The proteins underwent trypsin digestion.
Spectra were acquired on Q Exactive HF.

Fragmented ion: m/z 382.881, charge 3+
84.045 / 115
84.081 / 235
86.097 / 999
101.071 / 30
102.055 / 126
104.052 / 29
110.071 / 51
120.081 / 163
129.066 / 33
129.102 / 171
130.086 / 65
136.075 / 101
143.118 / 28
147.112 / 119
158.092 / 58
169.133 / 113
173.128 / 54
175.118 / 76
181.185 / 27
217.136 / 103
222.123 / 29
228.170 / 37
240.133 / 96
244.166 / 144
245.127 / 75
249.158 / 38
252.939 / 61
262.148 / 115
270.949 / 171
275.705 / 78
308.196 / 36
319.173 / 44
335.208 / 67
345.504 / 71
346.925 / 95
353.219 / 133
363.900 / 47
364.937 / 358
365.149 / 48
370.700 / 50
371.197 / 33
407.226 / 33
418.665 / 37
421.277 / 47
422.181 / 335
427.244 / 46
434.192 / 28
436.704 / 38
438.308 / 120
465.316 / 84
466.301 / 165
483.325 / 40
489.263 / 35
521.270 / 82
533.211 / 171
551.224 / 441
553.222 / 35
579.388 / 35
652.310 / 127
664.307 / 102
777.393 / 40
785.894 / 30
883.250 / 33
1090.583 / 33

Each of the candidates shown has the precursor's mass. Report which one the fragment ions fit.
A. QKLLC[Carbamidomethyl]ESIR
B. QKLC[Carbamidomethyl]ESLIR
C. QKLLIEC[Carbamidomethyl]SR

Answer: C

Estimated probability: 0.99
Fragment assignments: immonium E-H2O at 84.045; immonium K-NH3 at 84.081; immonium L/I at 86.097; a1 at 101.071; immonium E at 102.055; b2-H2O++ at 120.081; y1-NH3 at 158.092; y1 at 175.118; b2-NH3 at 240.133; y2-NH3 at 245.127; y2 at 262.148; b3-NH3 at 353.219; y3 at 422.181; b4-H2O at 465.316; b4-NH3 at 466.301; b4 at 483.325; y4-H2O at 533.211; y4 at 551.224; b5-NH3 at 579.388; y5 at 664.307; y6 at 777.393